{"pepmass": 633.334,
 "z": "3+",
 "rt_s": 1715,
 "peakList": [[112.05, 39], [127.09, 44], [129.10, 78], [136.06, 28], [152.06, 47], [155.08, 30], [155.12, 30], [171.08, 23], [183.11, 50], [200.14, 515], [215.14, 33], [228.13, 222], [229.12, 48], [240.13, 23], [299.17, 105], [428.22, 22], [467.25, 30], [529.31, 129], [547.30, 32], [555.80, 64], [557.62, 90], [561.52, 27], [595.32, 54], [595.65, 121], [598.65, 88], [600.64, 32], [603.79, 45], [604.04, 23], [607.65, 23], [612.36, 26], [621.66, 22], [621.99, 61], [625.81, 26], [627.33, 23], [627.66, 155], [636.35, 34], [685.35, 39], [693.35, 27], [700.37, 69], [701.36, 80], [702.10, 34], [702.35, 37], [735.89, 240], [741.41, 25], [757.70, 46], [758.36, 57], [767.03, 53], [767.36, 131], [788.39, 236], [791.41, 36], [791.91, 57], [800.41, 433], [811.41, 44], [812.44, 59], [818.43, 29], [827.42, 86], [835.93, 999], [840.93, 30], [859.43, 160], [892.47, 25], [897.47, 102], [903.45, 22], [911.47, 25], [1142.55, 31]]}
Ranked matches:
* NLAEAQRQKASGDSARPV	0.99
Modified residues: none | Molecular formula: C77H132N28O28 | Monoisotopic mass: 1896.9766 Da | Matched intensity: 70% | Cleavages seen: 12 of 17 | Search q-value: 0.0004 | Taxon: Homo sapiens | Residues whose order the peaks leave open: R7-Q8, G12-D13, S14-R16, P17-V18
Peaks accounted for: 200.14 (a2), 215.14 (y2), 228.13 (b2), 299.17 (b3), 428.22 (b4), 529.31 (y5), 547.30 (b10-NH3 2+), 555.80 (b10 2+), 557.62 (y16 3+), 595.32 (y17 3+), 627.33 (parent-H2O 3+), 627.66 (parent-NH3 3+), 636.35 (y12 2+), 685.35 (b13 2+), 700.37 (y13 2+), 701.36 (y7), 735.89 (y14 2+), 788.39 (y8), 791.41 (y15-H2O 2+), 791.91 (y15-NH3 2+), 800.41 (y15 2+), 827.42 (y16-NH3 2+), 835.93 (y16 2+), 859.43 (y9), 892.47 (y17 2+), 911.47 (b8)

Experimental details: Source organism: Homo sapiens. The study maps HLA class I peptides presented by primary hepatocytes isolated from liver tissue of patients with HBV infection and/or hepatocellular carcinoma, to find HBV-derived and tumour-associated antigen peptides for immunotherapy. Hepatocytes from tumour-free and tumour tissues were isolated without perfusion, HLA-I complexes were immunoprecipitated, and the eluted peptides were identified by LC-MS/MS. Conditions of this sample: extract: HLA-I bound peptides (immunoprecipitation). Note that the peptides were measured with no protease digestion. MS2 spectra: HCD, acquired on Orbitrap Fusion Lumos.